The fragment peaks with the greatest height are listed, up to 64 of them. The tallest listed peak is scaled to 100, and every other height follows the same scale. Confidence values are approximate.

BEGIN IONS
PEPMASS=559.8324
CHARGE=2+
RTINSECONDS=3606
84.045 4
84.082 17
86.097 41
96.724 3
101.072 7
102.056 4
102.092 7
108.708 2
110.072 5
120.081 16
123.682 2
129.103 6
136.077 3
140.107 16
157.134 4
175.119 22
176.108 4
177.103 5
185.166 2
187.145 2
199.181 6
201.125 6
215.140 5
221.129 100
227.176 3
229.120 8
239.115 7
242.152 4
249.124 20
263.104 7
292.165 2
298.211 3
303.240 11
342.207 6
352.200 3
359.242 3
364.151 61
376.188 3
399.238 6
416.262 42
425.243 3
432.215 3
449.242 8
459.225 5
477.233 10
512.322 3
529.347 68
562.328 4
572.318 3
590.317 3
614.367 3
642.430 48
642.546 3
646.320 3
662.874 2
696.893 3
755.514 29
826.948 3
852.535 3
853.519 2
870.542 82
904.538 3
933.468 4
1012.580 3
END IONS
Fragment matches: 175.12 -> y1 +R, 359.24 -> y2 +K[Propionyl], 416.26 -> y3 +G, 529.35 -> y4 +I, 642.43 -> y5 +L, 755.51 -> y6 +L, 870.54 -> y7 +D, 249.12 -> b2 +TF, 364.15 -> b3 +D, 477.23 -> b4 +L, 590.32 -> b5 +L, 399.24 -> y3-NH3, 512.32 -> y4-NH3, 852.54 -> y7-H2O, 853.52 -> y7-NH3, 459.23 -> b4-H2O, 221.13 -> a2, 449.24 -> a4, 562.33 -> a5, 199.18 -> internal LL-CO, 201.13 -> internal DL-CO, 227.18 -> internal LL, 229.12 -> internal DL, 242.15 -> internal GK[Propionyl], 263.10 -> internal FD, 376.19 -> internal FDL, 86.10 -> imm L/I, 120.08 -> imm F
Putative peptide: TFDLLIGK[Propionyl]R [0.90]
Mods: propionylation on K8
Theoretical neutral mass: 1117.6495 Da
Precursor mass error: +0.6 ppm
Bonds covered: 7 of 8
Protein: Arginase-2, mitochondrial (ARG2, P78540)
Precursor neutral mass: 1117.650 Da
Order taken from the database: T1-F2

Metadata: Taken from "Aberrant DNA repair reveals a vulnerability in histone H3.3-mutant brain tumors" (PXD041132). Origin (species): Homo sapiens. Experimental condition: strain: U2OS; material: cells (histone gel bands from total extract). Proteolysis: trypsin. Fragment spectra were generated by HCD and measured on Q Exactive HF.